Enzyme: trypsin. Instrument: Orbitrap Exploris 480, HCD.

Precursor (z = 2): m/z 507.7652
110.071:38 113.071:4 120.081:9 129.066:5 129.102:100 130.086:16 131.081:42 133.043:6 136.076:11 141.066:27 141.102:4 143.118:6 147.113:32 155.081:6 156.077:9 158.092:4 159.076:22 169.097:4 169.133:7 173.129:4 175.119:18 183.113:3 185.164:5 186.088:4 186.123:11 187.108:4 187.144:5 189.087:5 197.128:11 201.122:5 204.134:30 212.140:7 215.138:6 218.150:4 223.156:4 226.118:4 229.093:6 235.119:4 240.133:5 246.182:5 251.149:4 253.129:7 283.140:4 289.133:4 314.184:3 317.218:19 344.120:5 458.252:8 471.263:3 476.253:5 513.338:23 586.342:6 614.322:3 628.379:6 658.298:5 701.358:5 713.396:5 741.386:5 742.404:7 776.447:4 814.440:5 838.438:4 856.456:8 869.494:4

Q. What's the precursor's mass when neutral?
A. Neutral mass = 2 × (m/z − 1.00728) = 1013.516 Da.

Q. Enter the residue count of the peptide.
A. 10 amino acid residues.

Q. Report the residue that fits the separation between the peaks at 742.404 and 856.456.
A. Observed difference: 114.052. Matching residue: asparagine (N). Residue mass: 114.043.

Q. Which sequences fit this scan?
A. SANNDPVIGK
How sure: near certain, 99%
Other possibilities: -

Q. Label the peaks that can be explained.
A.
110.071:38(unassigned) 113.071:4(unassigned) 120.081:9(unassigned) 129.066:5(unassigned) 129.102:100(y1-H2O) 130.086:16(y1-NH3) 131.081:42(a2) 133.043:6(unassigned) 136.076:11(unassigned) 141.066:27(b2-H2O) 141.102:4(unassigned) 143.118:6(unassigned) 147.113:32(y1) 155.081:6(unassigned) 156.077:9(unassigned) 158.092:4(unassigned) 159.076:22(b2) 169.097:4(unassigned) 169.133:7(unassigned) 173.129:4(unassigned) 175.119:18(unassigned) 183.113:3(unassigned) 185.164:5(unassigned) 186.088:4(unassigned) 186.123:11(y2-H2O) 187.108:4(y2-NH3) 187.144:5(unassigned) 189.087:5(unassigned) 197.128:11(unassigned) 201.122:5(unassigned) 204.134:30(y2) 212.140:7(unassigned) 215.138:6(unassigned) 218.150:4(unassigned) 223.156:4(unassigned) 226.118:4(unassigned) 229.093:6(unassigned) 235.119:4(unassigned) 240.133:5(unassigned) 246.182:5(unassigned) 251.149:4(unassigned) 253.129:7(unassigned) 283.140:4(unassigned) 289.133:4(unassigned) 314.184:3(unassigned) 317.218:19(y3) 344.120:5(internal NND) 458.252:8(unassigned) 471.263:3(unassigned) 476.253:5(unassigned) 513.338:23(y5) 586.342:6(unassigned) 614.322:3(unassigned) 628.379:6(unassigned) 658.298:5(unassigned) 701.358:5(unassigned) 713.396:5(unassigned) 741.386:5(unassigned) 742.404:7(y7) 776.447:4(unassigned) 814.440:5(unassigned) 838.438:4(y8-H2O) 856.456:8(y8) 869.494:4(unassigned)

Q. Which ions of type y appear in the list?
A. y1, y2, y3, y5, y7 and y8.

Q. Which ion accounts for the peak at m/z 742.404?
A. The signal at m/z 742.404 is annotated y7: the last 7 residues (NDPVIGK), charge 1+.

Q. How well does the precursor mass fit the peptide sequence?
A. Error in ppm: +1.6 (calculated m/z 507.7644).

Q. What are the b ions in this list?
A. b2.